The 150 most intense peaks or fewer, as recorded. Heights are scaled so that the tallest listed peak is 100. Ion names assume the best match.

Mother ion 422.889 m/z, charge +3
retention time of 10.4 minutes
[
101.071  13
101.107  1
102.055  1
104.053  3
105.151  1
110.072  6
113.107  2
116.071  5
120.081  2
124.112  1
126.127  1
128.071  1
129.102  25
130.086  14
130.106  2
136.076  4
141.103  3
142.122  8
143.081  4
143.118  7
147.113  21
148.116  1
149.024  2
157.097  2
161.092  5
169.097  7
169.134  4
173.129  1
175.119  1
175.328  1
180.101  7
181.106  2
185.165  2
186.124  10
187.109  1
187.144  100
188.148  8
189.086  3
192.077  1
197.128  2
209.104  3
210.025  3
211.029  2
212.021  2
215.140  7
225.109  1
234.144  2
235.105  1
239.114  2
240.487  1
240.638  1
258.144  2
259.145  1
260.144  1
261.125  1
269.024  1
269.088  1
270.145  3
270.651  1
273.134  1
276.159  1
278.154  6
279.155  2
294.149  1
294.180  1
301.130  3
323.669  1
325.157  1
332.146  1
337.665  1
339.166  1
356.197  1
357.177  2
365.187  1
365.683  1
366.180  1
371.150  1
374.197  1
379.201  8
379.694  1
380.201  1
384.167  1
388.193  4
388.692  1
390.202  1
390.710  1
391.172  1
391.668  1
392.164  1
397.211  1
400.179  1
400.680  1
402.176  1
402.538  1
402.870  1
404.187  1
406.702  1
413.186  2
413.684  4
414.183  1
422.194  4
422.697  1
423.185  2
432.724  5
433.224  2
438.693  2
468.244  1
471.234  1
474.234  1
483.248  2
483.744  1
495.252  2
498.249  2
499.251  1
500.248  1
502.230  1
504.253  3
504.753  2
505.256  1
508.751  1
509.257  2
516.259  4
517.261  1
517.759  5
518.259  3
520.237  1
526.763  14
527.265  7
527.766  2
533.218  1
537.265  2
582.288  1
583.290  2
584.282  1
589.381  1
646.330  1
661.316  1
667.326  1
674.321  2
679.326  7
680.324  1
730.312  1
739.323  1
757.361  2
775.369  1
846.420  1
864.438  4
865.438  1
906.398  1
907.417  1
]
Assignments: 147.113: y1; 278.154: y2; 379.201: y3; 516.259: y4; 679.326: y5; 864.438: y6; 432.724: y6^2+; 483.248: y7^2+; 526.763: y8^2+; 215.140: b2; 495.252: b8^2+; 129.102: y1-18; 130.086: y1-17; 260.144: y2-18; 261.125: y2-17; 498.249: y4-18; 661.316: y5-18; 846.420: y6-18; 517.759: y8-18^2+; 197.128: b2-18; 187.144: a2; 161.092: int ST-28; 189.086: int ST; 239.114: int HT; 273.134: int YH-28; 301.130: int YH; 384.167: int YHT-18; 402.176: int YHT; 533.218: int YHTM; 537.265: int STK[+57.0215]Y; 101.107: imm. K; 104.053: imm. M; 110.072: imm. H; 136.076: imm. Y; 130.106: y1-18 iso1; 148.116: y1 iso1; 188.148: a2 iso1; 279.155: y2 iso1; 380.201: y3 iso1; 433.224: y6^2+ iso1; 499.251: y4-18 iso1; 517.261: y4 iso1; 518.259: y8-18^2+ iso1; 527.265: y8^2+ iso1; 527.766: y8^2+ iso2; 680.324: y5 iso1; 865.438: y6 iso1
Top candidate: TISTK[+57.0215]YHTMK (confidence 0.90)
Calculated mass: 1265.6438 Da | Observed mass: 1265.645 Da

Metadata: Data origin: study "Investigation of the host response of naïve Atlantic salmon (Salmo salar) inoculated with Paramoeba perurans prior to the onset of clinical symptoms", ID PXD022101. The sample was sourced from Salmo salar. The sample: material: blood serum. Digestion enzyme: trypsin. Acquisition details: instrument Q Exactive, fragmentation HCD.